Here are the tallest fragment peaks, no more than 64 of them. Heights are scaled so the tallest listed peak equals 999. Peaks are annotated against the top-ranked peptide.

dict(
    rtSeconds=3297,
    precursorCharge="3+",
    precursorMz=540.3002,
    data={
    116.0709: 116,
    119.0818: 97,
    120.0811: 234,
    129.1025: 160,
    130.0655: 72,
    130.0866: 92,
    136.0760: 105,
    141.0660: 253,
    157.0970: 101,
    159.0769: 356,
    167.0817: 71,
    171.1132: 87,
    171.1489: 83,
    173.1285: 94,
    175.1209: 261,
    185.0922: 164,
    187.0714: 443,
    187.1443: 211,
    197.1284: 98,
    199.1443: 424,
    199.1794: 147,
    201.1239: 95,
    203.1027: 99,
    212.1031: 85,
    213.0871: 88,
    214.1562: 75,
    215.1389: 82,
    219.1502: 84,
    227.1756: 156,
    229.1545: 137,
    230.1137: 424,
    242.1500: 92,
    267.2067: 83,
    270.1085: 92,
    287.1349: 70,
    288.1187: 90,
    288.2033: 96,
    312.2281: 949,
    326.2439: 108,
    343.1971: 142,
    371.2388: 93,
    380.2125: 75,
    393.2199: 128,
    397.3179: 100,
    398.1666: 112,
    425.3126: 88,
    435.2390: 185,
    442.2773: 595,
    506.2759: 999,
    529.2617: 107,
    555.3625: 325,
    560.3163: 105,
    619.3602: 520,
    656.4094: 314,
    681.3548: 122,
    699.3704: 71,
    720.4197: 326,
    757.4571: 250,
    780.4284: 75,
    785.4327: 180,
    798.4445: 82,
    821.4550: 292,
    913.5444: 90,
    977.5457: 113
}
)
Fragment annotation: 159.0769 a2+ | 175.1209 y1+ | 187.0714 b2+ | 270.1085 b3-H2O+ | 288.1187 b3+ | 288.2033 y2+ | 343.1971 internal TQI | 371.2388 y3-CH4SO+ | 398.1666 b4-H2O+ | 435.2390 y3+ | 442.2773 y4-CH4SO+ | 506.2759 y4+ | 529.2617 b5+ | 555.3625 y5-CH4SO+ | 619.3602 y5+ | 656.4094 y6-CH4SO+ | 681.3548 b7-H2O+ | 699.3704 b7+ | 757.4571 y7-CH4SO+ | 780.4284 b8-H2O+ | 821.4550 y7+ | 913.5444 y9-CH4SO+ | 977.5457 y9+
Best hit: GETQILGVTTLAM[Oxidation]LR
Probability: 99%
Modifications: oxidation on M13
Elemental formula: C69H123N19O23S
Monoisotopic mass: 1617.8760 Da
Protein match: Polyribonucleotide nucleotidyltransferase (pnp, Q0RDT1)
Residues: 370-384
Precursor neutral mass: 1617.879 Da
Residues whose order the peaks leave open: G1-E2, Q4-I5

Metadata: The sample comes from Frankia alni ACN14a. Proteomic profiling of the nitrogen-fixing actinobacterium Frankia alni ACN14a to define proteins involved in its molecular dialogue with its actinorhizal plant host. Sample conditions: strain: ACN14a. Proteolysis: trypsin. MS instrument: Q Exactive.